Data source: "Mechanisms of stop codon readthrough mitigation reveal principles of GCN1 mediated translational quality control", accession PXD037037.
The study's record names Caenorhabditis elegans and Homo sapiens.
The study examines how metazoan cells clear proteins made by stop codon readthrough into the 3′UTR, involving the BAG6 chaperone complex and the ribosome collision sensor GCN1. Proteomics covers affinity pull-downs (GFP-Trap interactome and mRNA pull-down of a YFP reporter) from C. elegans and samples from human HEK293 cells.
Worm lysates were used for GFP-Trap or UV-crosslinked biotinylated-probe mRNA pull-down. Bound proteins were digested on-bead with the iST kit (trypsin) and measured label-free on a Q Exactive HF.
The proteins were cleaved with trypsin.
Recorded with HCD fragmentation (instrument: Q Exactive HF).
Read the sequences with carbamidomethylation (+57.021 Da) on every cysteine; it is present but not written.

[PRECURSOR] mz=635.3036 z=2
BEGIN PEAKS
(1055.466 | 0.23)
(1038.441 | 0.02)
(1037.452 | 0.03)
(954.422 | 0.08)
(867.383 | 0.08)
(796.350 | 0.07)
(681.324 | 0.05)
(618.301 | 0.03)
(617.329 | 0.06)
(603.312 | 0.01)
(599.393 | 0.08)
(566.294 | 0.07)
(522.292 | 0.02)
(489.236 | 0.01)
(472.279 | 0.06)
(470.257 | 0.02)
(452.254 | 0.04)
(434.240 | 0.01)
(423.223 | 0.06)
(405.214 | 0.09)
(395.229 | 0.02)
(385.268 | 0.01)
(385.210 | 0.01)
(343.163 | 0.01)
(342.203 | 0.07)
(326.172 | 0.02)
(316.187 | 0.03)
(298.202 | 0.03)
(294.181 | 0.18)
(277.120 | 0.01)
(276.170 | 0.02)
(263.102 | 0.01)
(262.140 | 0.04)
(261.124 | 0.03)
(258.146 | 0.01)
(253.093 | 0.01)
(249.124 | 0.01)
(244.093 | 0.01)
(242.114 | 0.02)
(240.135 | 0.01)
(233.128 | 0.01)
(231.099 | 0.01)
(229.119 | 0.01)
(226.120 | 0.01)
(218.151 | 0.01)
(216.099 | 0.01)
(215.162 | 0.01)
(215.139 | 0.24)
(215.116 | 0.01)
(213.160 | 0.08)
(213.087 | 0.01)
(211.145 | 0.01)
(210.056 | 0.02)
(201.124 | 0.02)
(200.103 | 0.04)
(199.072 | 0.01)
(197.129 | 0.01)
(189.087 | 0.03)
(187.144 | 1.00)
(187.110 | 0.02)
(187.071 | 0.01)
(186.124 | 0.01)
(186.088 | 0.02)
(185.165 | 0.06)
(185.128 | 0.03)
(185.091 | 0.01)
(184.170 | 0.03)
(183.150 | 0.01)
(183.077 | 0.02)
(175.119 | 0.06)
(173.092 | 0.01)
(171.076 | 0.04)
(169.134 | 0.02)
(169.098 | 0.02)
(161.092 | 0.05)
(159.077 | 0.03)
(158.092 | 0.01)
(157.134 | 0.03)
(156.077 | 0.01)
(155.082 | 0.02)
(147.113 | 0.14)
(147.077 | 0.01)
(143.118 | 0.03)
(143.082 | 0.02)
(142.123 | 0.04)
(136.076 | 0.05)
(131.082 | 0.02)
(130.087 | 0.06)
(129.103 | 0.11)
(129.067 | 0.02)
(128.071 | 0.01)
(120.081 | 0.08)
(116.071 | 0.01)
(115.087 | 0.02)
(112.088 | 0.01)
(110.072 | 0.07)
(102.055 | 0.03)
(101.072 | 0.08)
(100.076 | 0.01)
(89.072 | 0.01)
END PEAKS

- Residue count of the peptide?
  Peptide length = 12 residues.

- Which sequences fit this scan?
    TITSADDNGTFK - near certain

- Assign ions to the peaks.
  Imm-F	120.081
y1-H2O	129.103
y1-NH3	130.087
int. SA-CO	131.082
y1	147.113
int. SA	159.077
int. TS-CO	161.092
int. TS-H2O	171.076
int. AD	187.071
a2	187.144
int. TS	189.087
b2-H2O	197.129
b2	215.139
int. TF	249.124
y2-H2O	276.170
y2	294.181
b3	316.187
b4-H2O	385.210
y3	395.229
y4-H2O	434.240
y4	452.254
y5	566.294
y6	681.324
y7	796.350
y8	867.383
y9	954.422
y10-H2O	1037.452
y10-NH3	1038.441
y10	1055.466

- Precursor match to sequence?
  We calculate m/z 635.3015, so the error is +3.3 ppm.

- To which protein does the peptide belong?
  Transthyretin-like family protein (ttr-54, Q22499, Caenorhabditis elegans), residues 67 to 78.

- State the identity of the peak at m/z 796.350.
  m/z 796.350 is due to y7, that is, the last 7 residues (DDNGTFK), charge 1+.

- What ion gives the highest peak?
  Peak at m/z 187.144, assigned a2: the first 2 residues (TI), charge 1+, minus CO.